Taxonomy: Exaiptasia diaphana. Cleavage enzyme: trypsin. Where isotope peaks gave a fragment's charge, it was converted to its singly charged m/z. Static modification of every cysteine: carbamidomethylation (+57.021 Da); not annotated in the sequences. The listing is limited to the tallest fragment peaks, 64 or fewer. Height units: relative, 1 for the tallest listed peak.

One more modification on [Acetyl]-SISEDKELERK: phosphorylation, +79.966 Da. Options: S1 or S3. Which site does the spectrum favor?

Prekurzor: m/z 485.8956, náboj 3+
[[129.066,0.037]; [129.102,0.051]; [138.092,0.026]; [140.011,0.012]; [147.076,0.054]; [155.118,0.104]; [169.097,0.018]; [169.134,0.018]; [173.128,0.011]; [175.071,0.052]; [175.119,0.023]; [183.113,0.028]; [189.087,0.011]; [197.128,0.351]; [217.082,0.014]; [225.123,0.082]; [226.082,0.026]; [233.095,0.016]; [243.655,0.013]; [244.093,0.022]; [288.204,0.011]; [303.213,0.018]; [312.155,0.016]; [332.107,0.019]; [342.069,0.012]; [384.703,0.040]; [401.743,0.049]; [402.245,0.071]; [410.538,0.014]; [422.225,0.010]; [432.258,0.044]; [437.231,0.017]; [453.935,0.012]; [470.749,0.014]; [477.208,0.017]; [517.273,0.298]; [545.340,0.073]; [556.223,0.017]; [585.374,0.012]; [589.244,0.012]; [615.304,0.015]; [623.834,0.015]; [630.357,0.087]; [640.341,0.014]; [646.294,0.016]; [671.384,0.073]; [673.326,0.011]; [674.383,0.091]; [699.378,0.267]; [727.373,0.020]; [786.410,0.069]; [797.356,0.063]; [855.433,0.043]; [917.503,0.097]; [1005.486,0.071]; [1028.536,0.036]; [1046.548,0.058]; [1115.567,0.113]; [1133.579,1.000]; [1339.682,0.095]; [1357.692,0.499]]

S1 fits y10++ at 623.834 and y9+ at 1133.579; the alternative, S3, fails to. Site assignment: S1 ([Acetyl]-S[Phospho]ISEDKELERK).

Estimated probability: 98%
Annotated peaks:
- 303.213: y2+
- 432.258: y3+
- 545.340: y4+
- 674.383: y5+
- 401.743: y6++
- 917.503: y7+
- 1046.548: y8+
- 1133.579: y9+
- 623.834: y10++
- 129.102: y1-H2O+
- 1028.536: y8-H2O+
- 1115.567: y9-H2O+
- 225.123: b2-H3PO4+
- 312.155: b3-H3PO4+
- 556.223: b5-H3PO4+
- 332.107: int. SED